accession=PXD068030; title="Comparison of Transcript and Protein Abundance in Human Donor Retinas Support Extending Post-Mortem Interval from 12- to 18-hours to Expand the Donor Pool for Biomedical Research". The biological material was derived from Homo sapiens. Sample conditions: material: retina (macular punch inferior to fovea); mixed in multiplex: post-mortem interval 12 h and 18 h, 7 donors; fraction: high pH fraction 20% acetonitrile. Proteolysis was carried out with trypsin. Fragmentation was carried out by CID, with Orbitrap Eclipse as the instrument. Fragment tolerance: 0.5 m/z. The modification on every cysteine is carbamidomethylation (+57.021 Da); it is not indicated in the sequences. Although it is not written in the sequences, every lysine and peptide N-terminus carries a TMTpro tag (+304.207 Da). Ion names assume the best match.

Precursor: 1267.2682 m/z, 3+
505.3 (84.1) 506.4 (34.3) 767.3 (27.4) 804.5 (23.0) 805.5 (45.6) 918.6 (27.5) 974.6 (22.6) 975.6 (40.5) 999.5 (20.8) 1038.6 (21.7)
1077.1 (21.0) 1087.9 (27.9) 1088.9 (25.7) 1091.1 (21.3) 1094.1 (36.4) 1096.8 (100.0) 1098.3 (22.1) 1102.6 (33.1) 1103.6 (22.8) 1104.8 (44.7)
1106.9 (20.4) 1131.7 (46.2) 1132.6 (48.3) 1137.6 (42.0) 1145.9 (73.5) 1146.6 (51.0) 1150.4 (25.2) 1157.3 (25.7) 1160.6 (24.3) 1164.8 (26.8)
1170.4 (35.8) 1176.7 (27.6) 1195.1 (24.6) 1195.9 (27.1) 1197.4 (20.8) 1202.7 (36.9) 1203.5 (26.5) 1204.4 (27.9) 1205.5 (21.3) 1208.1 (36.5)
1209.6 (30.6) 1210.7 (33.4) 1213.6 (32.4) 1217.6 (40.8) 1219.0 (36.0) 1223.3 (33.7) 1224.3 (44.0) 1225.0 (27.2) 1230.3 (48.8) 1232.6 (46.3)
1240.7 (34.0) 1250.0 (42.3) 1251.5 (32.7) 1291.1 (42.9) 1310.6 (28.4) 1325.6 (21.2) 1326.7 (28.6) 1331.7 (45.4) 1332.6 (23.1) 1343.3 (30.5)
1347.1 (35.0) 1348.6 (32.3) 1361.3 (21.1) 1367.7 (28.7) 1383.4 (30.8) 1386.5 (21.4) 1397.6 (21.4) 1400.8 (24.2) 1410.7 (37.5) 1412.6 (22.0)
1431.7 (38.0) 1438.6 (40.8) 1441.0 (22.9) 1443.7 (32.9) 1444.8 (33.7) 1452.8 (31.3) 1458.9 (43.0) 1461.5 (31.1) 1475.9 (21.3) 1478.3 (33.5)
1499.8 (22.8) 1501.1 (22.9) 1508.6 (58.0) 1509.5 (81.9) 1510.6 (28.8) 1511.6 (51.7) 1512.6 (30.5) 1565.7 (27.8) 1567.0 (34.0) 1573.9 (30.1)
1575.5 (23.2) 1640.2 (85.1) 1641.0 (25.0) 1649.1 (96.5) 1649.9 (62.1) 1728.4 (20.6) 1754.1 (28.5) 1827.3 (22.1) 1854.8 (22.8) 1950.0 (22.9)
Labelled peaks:
| m/z | ion |
|---|---|
| 505.3 | b2 |
| 804.5 | b5 |
| 1131.7 | b8 |
| 1202.7 | b9 |
| 1331.7 | b10 |
| 1444.8 | b11 |
| 1137.6 | b18(2+) |
| 1195.1 | b19(2+) |
| 1452.8 | b25(2+) |
| 1509.5 | b26(2+) |
| 1567.0 | b27(2+) |
| 1640.2 | b28(2+) |
| 1443.7 | b25-18(2+) |
| 974.6 | a7 |
| 506.4 | b2 iso1 |
| 1203.5 | b9 iso1 |
| 1332.6 | b10 iso1 |
Best match: SLGQNPTEAELQDMINEVDADGNGTIDFP(ox)EFL (prob. 0.45) or SLGQNPTEAELQDM(ox)INEVDADGNGTIDFPEFL (prob. 0.15)
The fragments leave the site open.
Observed mass: 3798.783 Da